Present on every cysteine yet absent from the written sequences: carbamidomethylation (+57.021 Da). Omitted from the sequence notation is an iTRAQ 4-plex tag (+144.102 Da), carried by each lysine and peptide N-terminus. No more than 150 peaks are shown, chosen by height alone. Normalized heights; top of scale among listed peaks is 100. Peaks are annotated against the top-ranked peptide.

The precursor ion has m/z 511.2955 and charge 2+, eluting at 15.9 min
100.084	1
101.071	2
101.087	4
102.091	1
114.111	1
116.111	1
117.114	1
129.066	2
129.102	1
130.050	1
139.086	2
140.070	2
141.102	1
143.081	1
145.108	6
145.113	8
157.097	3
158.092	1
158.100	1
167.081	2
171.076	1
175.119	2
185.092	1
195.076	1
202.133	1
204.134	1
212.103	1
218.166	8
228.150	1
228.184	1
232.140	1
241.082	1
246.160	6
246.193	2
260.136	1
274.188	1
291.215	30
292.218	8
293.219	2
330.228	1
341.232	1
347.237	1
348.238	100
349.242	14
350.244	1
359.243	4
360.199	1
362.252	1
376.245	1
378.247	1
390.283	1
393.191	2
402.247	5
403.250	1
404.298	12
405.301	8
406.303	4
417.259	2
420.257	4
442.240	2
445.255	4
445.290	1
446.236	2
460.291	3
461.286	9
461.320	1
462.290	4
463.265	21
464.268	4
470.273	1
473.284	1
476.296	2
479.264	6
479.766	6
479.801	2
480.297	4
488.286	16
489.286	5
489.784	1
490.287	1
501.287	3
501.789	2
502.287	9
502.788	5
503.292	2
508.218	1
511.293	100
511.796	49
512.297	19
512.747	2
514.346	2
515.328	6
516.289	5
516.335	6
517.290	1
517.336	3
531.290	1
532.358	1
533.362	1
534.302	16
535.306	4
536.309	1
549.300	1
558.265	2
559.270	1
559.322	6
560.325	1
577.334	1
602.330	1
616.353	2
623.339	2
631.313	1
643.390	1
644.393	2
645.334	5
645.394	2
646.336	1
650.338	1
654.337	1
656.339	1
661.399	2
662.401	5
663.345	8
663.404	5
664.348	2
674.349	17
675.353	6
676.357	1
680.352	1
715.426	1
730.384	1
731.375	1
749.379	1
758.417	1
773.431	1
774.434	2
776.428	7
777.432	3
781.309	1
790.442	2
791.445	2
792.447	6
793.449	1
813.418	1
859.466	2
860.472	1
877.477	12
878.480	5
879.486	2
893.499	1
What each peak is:
m/z 114.111: tag reporter
m/z 116.111: tag reporter
m/z 117.114: tag reporter
m/z 218.166: a1
m/z 246.160: b1
m/z 274.188: y1-17
m/z 291.215: y1
m/z 292.218: y1 iso1
m/z 293.219: y1 iso2
m/z 330.228: y2-18
m/z 341.232: b2-18
m/z 348.238: y2
m/z 349.242: y2 iso1
m/z 350.244: y2 iso2
m/z 359.243: b2
m/z 445.255: y3-18
m/z 446.236: y3-17
m/z 460.291: a3
m/z 463.265: y3
m/z 464.268: y3 iso1
m/z 470.273: b3-18
m/z 488.286: b3
m/z 489.286: b3 iso1
m/z 490.287: b3 iso2
m/z 502.287: precursor-18^2
m/z 502.788: precursor-18^2 iso1
m/z 503.292: precursor-18^2 iso2
m/z 511.293: precursor^2
m/z 511.796: precursor^2 iso1
m/z 512.297: precursor^2 iso2
m/z 516.289: y4-18
m/z 517.290: y4-18 iso1
m/z 534.302: y4
m/z 535.306: y4 iso1
m/z 536.309: y4 iso2
m/z 559.322: b4
m/z 560.325: b4 iso1
m/z 645.334: y5-18
m/z 646.336: y5-18 iso1
m/z 656.339: b5-18
m/z 663.345: y5
m/z 664.348: y5 iso1
m/z 674.349: b5
m/z 675.353: b5 iso1
m/z 676.357: b5 iso2
m/z 731.375: b6
m/z 758.417: y6-18
m/z 776.428: y6
m/z 777.432: y6 iso1
Plausible peptides:
* TIEAN[Deamidated]GK | highly likely
Mods: deamidation on N5; Calculated monoisotopic mass: 1020.5695 Da; Bonds covered: 6 of 6; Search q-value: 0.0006; Protein: Dihydropyrimidinase-related protein 3 (DPYSL3, Q14195); Species: Homo sapiens; Measured neutral mass: 1020.576 Da

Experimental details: Taxon: Homo sapiens. Recorded for this sample: material: brain vessel tissue; groups in itraq mix: control and three intracranial aneurysm subgroups (pooled). Digestion: trypsin. Run on LTQ Orbitrap, fragmented with HCD.